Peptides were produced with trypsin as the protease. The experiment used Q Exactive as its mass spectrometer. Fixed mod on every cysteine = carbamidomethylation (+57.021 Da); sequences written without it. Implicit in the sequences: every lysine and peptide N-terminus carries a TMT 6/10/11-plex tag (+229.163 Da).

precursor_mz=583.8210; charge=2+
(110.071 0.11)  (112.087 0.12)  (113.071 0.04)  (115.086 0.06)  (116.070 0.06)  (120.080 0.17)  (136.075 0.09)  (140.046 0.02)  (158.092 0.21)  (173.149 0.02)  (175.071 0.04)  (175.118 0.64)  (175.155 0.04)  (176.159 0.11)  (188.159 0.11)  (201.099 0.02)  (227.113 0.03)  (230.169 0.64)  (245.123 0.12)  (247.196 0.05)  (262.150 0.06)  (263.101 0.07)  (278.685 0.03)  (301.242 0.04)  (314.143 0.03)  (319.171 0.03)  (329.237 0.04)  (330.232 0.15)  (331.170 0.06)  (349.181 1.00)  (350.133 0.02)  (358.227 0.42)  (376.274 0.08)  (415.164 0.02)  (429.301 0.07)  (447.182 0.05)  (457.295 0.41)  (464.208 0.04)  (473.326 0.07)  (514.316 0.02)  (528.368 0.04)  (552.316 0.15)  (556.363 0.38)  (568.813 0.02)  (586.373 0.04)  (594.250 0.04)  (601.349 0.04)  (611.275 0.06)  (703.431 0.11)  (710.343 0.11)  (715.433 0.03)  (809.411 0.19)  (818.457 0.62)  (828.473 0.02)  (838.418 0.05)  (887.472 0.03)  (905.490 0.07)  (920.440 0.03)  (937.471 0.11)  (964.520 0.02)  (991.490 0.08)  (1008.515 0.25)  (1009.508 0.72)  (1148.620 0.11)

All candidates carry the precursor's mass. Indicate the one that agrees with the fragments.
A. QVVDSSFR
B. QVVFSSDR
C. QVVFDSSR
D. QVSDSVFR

The answer is C, QVVFDSSR. b and y ions matched in the spectrum: 7 for A, 9 for B, 13 for C and 5 for D.

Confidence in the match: near certain
Peaks accounted for: 112.087 imm R-17, 120.080 imm F, 158.092 y_1-17, 175.071 int. SS, 175.118 y_1, 230.169 whole tag, 245.123 y_2-17, 262.150 y_2, 263.101 int. FD, 330.232 a_1, 331.170 y_3-18, 349.181 y_3, 350.133 int. FDS, 358.227 b_1, 429.301 a_2, 447.182 y_4-17, 457.295 b_2, 464.208 y_4, 528.368 a_3, 556.363 b_3, 594.250 y_5-17, 611.275 y_5, 703.431 b_4, 710.343 y_6, 809.411 y_7, 818.457 b_5, 887.472 b_6-18, 905.490 b_6